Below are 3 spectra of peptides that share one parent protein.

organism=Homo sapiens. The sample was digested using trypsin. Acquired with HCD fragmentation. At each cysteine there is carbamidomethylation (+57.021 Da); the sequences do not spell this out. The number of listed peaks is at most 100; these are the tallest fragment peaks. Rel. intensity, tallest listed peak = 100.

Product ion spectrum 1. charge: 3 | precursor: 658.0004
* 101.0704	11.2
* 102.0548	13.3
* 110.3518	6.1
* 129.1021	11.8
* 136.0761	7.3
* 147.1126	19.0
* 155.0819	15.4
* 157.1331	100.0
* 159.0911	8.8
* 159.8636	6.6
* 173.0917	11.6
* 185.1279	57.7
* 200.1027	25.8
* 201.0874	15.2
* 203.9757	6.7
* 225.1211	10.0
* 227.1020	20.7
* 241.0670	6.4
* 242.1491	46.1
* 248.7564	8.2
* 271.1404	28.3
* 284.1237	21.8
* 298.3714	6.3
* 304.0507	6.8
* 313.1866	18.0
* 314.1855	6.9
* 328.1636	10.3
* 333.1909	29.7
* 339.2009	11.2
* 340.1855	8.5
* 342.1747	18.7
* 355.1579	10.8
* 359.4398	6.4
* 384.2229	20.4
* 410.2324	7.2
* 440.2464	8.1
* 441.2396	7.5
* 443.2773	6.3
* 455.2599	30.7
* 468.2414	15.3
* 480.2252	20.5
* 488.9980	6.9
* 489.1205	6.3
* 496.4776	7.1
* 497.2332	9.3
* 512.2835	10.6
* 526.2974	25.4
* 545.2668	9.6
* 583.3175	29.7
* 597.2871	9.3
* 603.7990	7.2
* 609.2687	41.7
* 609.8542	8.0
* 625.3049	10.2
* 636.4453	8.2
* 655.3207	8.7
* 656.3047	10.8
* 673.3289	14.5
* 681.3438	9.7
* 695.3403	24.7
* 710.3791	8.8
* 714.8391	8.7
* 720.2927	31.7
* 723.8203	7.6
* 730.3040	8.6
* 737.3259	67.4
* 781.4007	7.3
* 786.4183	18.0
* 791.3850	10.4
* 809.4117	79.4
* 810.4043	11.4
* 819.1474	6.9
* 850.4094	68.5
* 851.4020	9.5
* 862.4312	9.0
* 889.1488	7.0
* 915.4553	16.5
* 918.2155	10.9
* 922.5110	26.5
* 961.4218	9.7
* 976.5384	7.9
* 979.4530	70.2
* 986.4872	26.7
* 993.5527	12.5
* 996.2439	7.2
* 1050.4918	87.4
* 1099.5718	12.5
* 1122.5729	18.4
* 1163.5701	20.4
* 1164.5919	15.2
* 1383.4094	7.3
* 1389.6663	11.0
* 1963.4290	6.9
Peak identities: {"157.1331": "a2", "1050.4918": "y8", "809.4117": "b10", "979.4530": "y7", "850.4094": "y6", "737.3259": "y5", "185.1279": "b2", "242.1491": "b3", "609.2687": "y4", "720.2927": "y5-17", "455.2599": "b6", "583.3175": "b8", "333.1909": "y2", "271.1404": "int(GAAA)", "986.4872": "prec^2+", "200.1027": "int(GAA)", "526.2974": "b7", "695.3403": "y11^2+", "284.1237": "int(GPE)", "227.1020": "int(PE)", "480.2252": "y3", "384.2229": "b5", "1163.5701": "y9", "147.1126": "y1", "1122.5729": "b13", "313.1866": "b4", "915.4553": "y7-64", "155.0819": "int(GP)", "201.0874": "int(AE)", "673.3289": "y5-64", "102.0548": "E immonium", "1099.5718": "y9-64", "129.1021": "y1-18", "173.0917": "int(AE-28)", "101.0704": "Q immonium", "1389.6663": "y11", "355.1579": "int(AGPE)", "545.2668": "y4-64", "159.0911": "W immonium", "714.8391": "y12-18^2+", "340.1855": "int(PEL)"}
Possible sequences: {"ALGAAAAGPELAELQEM(ox)WK": "99%"}

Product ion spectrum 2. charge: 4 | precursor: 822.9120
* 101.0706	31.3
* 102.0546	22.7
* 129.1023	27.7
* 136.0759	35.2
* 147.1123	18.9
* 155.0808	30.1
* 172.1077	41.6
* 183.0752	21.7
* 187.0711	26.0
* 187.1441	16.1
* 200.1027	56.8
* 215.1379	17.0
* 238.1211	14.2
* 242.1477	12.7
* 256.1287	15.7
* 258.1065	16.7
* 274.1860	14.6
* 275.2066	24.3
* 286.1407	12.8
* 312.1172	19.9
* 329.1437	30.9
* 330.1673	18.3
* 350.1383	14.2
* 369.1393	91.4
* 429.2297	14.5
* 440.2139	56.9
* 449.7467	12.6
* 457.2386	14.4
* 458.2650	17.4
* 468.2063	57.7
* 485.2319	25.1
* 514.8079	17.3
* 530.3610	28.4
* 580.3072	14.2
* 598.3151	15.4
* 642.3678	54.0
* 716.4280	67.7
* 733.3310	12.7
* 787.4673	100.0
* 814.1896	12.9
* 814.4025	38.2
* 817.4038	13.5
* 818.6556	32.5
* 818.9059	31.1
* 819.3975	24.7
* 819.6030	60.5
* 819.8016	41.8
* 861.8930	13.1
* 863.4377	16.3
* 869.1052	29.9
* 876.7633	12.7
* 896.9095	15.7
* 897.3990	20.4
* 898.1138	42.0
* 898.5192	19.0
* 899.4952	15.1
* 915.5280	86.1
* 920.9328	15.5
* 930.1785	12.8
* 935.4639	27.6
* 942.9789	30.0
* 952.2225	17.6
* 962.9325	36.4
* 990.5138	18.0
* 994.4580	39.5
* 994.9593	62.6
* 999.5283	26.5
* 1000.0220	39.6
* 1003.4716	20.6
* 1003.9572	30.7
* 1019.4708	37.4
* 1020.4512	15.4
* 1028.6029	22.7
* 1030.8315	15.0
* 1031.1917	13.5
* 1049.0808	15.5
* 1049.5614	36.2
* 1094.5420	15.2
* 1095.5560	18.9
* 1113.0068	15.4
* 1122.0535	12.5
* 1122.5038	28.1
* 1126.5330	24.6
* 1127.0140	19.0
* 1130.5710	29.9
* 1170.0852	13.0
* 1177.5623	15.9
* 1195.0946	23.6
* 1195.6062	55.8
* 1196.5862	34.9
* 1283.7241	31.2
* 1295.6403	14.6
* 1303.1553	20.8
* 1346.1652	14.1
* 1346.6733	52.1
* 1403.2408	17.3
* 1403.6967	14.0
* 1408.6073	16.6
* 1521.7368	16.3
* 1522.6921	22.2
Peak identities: {"787.4673": "y8", "369.1393": "b4-17", "915.5280": "y9", "716.4280": "y7", "994.9593": "b18-17^2+", "468.2063": "b5-17", "200.1027": "b2", "1195.6062": "y22^2+ isotope", "642.3678": "y13^2+", "172.1077": "a2", "1000.0220": "y19^2+ isotope", "994.4580": "b18-18^2+", "136.0759": "Y immonium", "818.6556": "prec-17^4+", "101.0706": "a1", "1283.7241": "y13", "818.9059": "prec-17^4+ isotope", "329.1437": "b3", "155.0808": "int(PG)", "942.9789": "y18^2+", "1130.5710": "y21^2+", "530.3610": "y5", "1122.5038": "b21-17^2+", "129.1023": "y1-18", "935.4639": "y26^3+", "999.5283": "y19^2+", "187.0711": "int(EG)", "485.2319": "b5", "275.2066": "y2", "1195.0946": "y22^2+", "1028.6029": "y10", "102.0546": "E immonium", "183.0752": "b2-17", "1003.4716": "b18^2+", "312.1172": "b3-17", "147.1123": "y1", "990.5138": "y19-18^2+", "458.2650": "y9^2+", "514.8079": "y10^2+", "215.1379": "int(TL)", "258.1065": "int(QE)", "187.1441": "int(TL-28)", "256.1287": "int(PGT)", "920.9328": "b17-18^2+", "598.3151": "b6", "457.2386": "a5", "580.3072": "b6-18", "1346.1652": "y25^2+", "286.1407": "int(EGV)", "242.1477": "int(LQ)", "449.7467": "y9-17^2+", "1122.0535": "y21-17^2+"}
Possible sequences: {"QAEGVLSSQEYVLSHTEM(ox)PGTLQAADAAIKK": "99%"}

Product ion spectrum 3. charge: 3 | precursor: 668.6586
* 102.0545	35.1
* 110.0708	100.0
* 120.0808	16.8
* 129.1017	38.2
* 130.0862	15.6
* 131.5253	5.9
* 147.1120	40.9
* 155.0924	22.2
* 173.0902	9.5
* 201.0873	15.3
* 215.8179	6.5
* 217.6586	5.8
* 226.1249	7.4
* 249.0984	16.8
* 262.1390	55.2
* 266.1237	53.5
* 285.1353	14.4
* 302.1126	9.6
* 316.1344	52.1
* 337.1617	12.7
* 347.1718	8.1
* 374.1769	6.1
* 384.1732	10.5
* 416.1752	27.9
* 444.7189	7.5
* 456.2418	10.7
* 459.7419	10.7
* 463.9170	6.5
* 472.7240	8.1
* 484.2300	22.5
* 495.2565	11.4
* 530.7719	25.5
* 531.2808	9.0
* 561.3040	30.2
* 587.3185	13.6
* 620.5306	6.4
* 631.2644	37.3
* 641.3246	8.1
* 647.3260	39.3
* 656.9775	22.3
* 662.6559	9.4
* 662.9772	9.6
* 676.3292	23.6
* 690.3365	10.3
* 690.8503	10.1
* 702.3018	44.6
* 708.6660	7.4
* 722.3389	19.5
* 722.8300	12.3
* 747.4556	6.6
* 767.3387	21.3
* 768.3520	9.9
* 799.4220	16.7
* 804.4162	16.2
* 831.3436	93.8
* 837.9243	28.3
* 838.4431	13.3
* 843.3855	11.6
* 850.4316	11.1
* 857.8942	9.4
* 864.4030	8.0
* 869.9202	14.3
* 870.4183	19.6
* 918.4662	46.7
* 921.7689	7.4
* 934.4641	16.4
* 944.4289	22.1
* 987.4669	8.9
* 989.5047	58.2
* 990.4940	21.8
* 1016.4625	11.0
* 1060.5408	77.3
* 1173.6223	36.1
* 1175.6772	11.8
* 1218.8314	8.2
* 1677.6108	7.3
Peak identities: {"110.0708": "H immonium", "831.3436": "b7", "1060.5408": "y9", "989.5047": "y8", "262.1390": "y2", "266.1237": "b2", "316.1344": "b5^2+", "918.4662": "y7", "702.3018": "b6", "147.1120": "y1", "647.3260": "prec-64^3+", "129.1017": "y1-18", "631.2644": "b5", "1173.6223": "y10", "102.0545": "E immonium", "561.3040": "y4", "837.9243": "y15-64^2+", "416.1752": "b7^2+", "530.7719": "y9^2+", "676.3292": "y5", "484.2300": "b4", "944.4289": "b8", "870.4183": "y15^2+ isotope", "722.3389": "b13^2+", "120.0808": "F immonium", "249.0984": "b2-17", "804.4162": "y6", "130.0862": "y1-17", "201.0873": "int(AE)", "869.9202": "y15^2+", "587.3185": "y10^2+", "337.1617": "b3", "495.2565": "y8^2+", "459.7419": "y7^2+", "662.9772": "prec-17^3+", "302.1126": "int(DW)", "173.0902": "int(AE-28)", "662.6559": "prec-18^3+", "472.7240": "b8^2+", "347.1718": "int(QAF)"}
Possible sequences: {"HQAFM(ox)AELAANKDWLDK": "99%"}

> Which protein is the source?
Spectrin beta chain, non-erythrocytic 2 (SPTBN2, O15020).